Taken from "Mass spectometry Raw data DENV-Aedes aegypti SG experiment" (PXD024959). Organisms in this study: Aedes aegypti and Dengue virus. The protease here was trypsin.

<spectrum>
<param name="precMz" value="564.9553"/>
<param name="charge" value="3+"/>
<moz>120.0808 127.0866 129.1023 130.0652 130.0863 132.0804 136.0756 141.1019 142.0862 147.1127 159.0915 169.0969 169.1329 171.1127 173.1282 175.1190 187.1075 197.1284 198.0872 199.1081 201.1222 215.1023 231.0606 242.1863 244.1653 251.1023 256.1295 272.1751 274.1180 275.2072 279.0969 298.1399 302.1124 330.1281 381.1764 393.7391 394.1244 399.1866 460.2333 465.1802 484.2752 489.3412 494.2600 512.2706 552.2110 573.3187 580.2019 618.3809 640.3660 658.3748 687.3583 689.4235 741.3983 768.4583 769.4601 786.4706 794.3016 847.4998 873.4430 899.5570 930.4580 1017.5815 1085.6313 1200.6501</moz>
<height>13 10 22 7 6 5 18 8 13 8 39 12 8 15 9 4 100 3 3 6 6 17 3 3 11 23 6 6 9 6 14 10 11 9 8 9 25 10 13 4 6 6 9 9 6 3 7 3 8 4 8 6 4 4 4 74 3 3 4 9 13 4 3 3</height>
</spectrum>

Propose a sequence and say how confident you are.
DVDYDWIPAETLKK (prob. 0.99)

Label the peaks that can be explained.
129.10	y1-H2O
130.09	y1-NH3
136.08	imm(Y)
141.10	PA-CO internal
147.11	y1
159.09	imm(W)
169.10	PA internal
187.11	a2
215.10	b2
242.19	LK internal
251.10	DY-CO internal
274.12	DW-CO internal
275.21	y2
279.10	DY internal
298.14	PAE internal
302.11	DW internal
330.13	b3
393.74	y7++
394.12	DYD internal
399.19	PAET internal
489.34	y4
512.27	PAETL internal
580.20	DYDW internal
618.38	y5
640.37	PAETLK internal
689.42	y6
768.46	y7-H2O
786.47	y7
794.30	b6
899.56	y8
1085.63	y9
1200.65	y10

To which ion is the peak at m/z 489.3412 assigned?
The signal at m/z 489.3412 is annotated y4: the last 4 residues (TLKK), charge 1+.

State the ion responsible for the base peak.
m/z: 187.1075 | Ion: a2 | Description: the first 2 residues (DV), charge 1+, minus CO

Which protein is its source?
Translocon-associated protein subunit alpha (110681123, A0A903VJJ4, Aedes aegypti), residues 247 to 260 (not unique: other genes encoding it, 1).